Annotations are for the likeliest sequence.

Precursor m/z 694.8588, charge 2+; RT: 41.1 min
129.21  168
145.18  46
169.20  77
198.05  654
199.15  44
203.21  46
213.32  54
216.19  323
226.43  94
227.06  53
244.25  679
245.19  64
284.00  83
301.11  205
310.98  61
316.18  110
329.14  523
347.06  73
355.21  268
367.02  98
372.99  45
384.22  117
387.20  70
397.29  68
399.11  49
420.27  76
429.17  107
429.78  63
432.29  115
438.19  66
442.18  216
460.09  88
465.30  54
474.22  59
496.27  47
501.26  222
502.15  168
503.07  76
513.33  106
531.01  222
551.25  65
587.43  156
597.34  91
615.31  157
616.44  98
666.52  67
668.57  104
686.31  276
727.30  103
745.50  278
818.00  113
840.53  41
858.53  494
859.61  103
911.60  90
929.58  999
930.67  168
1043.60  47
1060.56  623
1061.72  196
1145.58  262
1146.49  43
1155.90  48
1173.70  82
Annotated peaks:
* 244.25 = y2
* 501.26 = y4
* 745.50 = y6
* 858.53 = y7
* 429.78 = y7++
* 929.58 = y8
* 465.30 = y8++
* 1060.56 = y9
* 531.01 = y9++
* 1173.70 = y10
* 587.43 = y10++
* 666.52 = y12++
* 145.18 = b2
* 216.19 = b3
* 329.14 = b4
* 1145.58 = b11
* 129.21 = y1-H2O
* 355.21 = y3-H2O
* 840.53 = y7-H2O
* 911.60 = y8-H2O
* 1043.60 = y9-NH3
* 198.05 = b3-H2O
* 442.18 = b5-H2O
* 513.33 = b6-H2O
* 432.29 = a5
* 859.61 = y7 13C
* 930.67 = y8 13C
* 1061.72 = y9 13C
* 1146.49 = b11 13C
Best match: GSALMALEDKEPK
Probability correct: 99%
Other possibilities: none found
Calculated mass: 1387.7017 Da
Error: +1.0 ppm
Matched intensity: 70%
Bonds covered: 9 of 12
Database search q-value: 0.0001
Species: Methylorubrum extorquens

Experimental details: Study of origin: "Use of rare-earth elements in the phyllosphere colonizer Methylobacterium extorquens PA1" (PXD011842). The biological source of the sample is Methylorubrum extorquens PA1. Sample details: strain: PA1; material: bacterial cells. Enzyme used for proteolysis: trypsin. MS/MS on Orbitrap Fusion, fragmentation by HCD. MS2 resolution: low (0.5 m/z tolerance).